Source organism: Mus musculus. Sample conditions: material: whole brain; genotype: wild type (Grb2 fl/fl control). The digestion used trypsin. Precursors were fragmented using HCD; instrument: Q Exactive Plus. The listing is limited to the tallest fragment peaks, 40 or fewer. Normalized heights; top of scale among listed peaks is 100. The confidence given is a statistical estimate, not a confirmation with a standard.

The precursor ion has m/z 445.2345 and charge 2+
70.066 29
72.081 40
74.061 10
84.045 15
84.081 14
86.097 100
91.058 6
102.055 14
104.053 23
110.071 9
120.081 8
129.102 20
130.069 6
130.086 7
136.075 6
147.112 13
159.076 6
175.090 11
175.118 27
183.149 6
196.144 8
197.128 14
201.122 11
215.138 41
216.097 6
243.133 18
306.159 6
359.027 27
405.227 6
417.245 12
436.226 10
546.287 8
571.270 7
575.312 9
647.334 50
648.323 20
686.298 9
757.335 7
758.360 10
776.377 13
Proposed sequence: LETEIER - 85% / LETELER - 10%
The I/L forms fit the peaks equally well.
PTMs: none | Chemical formula: C37H64N10O15 | Mass error: -0.9 ppm | Cleavages seen: 5 of 6
Fragment assignments (top candidate):
m/z 74.061: imm(T)
m/z 84.045: imm(E-18)
m/z 86.097: imm(L/I)
m/z 102.055: imm(E)
m/z 175.118: y1
m/z 215.138: a2
m/z 243.133: b2
m/z 417.245: y3
m/z 436.226: precursor-18(2+)
m/z 546.287: y4
m/z 647.334: y5
m/z 758.360: y6-18
m/z 776.377: y6